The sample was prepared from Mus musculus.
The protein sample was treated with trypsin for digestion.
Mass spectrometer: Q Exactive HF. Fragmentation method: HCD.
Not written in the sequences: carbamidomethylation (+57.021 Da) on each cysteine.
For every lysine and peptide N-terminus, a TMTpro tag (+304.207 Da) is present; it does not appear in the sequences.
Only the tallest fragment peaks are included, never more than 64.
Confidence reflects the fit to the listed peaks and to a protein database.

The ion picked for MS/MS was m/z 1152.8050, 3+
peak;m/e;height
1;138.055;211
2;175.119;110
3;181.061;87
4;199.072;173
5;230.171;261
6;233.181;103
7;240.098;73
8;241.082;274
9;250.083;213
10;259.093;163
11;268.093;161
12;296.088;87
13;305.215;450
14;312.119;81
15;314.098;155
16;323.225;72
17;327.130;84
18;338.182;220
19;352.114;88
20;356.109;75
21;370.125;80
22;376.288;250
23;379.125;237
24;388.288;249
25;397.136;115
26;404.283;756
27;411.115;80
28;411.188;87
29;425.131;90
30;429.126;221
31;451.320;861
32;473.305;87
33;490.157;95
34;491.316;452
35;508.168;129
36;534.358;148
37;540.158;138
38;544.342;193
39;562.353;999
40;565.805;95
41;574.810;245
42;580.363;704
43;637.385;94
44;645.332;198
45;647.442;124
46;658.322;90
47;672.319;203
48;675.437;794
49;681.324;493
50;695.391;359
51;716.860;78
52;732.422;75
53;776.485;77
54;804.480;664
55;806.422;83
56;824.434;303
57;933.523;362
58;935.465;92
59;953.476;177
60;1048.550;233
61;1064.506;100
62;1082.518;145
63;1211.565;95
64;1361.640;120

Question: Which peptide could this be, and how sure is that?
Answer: VSALEEDM[+15.9949]DDVES[+79.9663]S[+79.9663]EEEEEEDEK, 0.99

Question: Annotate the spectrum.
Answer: 451.32 y1 +K; 580.36 y2 +E; 695.39 y3 +D; 824.43 y4 +E; 953.48 y5 +E; 1082.52 y6 +E; 1211.57 y7 +E; 404.28 b1 +V; 491.32 b2 +S; 562.35 b3 +A; 675.44 b4 +L; 804.48 b5 +E; 933.52 b6 +E; 1048.55 b7 +D; 806.42 y4-H2O; 935.47 y5-H2O; 1064.51 y6-H2O; 473.31 b2-H2O; 544.34 b3-H2O; 1361.64 b10-CH4SO; 376.29 a1; 534.36 a3; 647.44 a4; 776.49 a5; 241.08 int EE-H2O; 259.09 int EE; 305.22 cleaved tag